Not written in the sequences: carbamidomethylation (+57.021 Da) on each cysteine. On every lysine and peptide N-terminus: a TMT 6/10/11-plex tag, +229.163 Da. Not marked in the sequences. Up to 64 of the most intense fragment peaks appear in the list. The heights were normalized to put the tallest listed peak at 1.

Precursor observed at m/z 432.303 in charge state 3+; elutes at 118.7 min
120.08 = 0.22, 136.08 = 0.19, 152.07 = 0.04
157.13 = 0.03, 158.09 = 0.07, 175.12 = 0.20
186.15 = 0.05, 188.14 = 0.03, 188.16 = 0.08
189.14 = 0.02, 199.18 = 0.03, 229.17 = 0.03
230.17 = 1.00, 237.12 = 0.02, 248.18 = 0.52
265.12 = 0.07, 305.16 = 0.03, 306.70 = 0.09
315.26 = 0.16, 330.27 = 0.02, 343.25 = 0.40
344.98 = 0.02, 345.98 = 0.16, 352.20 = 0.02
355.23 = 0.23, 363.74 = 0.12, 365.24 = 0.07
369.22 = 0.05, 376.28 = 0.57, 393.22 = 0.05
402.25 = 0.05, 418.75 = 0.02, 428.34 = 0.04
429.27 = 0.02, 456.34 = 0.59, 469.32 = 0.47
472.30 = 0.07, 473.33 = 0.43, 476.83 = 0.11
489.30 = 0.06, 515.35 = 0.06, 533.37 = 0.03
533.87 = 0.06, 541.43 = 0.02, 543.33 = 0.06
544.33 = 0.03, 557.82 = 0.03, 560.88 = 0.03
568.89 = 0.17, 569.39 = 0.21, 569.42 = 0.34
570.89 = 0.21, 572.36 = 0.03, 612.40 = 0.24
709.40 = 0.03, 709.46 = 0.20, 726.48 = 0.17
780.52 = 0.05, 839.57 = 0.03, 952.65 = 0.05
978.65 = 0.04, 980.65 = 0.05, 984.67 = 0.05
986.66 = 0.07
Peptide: IIIPPRK - 60%
Precursor neutral mass: 1293.887 Da
Ion assignments:
mz,ion
230.17,intact tag
306.70,y3-NH3++
315.26,a1
343.25,b1
355.23,y4-NH3++
363.74,y4++
376.28,y1
428.34,a2
456.34,b2
476.83,y6++
515.35,y2-NH3
541.43,a3
569.42,b3
612.40,y3-NH3
709.46,y4-NH3
726.48,y4
839.57,y5
952.65,y6

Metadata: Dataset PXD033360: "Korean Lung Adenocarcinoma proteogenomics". The origin of the sample is Homo sapiens. Recorded for this sample: material: lung tissue; clinical group: never-smoker lung adenocarcinoma without EGFR or ALK alteration; extract: tryptic peptides, high-pH reversed-phase fraction, global proteome; fraction: 7. Peptides were produced with trypsin as the protease. Fragmentation: HCD; instrument: Q Exactive.